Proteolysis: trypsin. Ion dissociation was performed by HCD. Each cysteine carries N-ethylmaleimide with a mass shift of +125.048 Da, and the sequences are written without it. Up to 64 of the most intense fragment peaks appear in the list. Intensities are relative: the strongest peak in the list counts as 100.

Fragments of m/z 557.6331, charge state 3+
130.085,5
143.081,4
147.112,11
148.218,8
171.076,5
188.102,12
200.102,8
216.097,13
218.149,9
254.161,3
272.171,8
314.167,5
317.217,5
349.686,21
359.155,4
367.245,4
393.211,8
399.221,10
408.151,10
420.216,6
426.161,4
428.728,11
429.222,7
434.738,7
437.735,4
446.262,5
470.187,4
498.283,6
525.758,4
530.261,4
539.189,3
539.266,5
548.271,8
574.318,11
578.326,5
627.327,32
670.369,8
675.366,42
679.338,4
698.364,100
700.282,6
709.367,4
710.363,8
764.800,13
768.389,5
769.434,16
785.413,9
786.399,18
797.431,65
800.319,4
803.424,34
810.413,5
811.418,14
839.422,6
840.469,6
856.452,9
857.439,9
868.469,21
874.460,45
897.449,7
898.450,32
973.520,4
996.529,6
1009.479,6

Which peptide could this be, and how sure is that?
RPLMEAVAQTQEVAK, very high

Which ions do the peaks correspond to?
y1-NH3 130.085
y1 147.112
int AQ 200.102
y2 218.149
b2 254.161
b5(2+) 314.167
y3 317.217
b6(2+) 349.686
int TQE 359.155
b3 367.245
y7-H2O(2+) 393.211
b7(2+) 399.221
y8-H2O(2+) 428.728
y8-NH3(2+) 429.222
b8(2+) 434.738
y8(2+) 437.735
y4 446.262
b4 498.283
y5 574.318
b5 627.327
a6 670.369
y6 675.366
b6 698.364
y13(2+) 709.367
a7 769.434
y7-H2O 785.413
y7-NH3 786.399
b7 797.431
y7 803.424
a8 840.469
y8-H2O 856.452
y8-NH3 857.439
b8 868.469
y8 874.460
y9 973.520
b9 996.529

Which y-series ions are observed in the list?
y1, y2, y3, y4, y5, y6, y7, y8, y9 and y13.

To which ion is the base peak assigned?
You are looking at b6 at m/z 698.364, which corresponds to the first 6 residues (RPLMEA), charge 1+.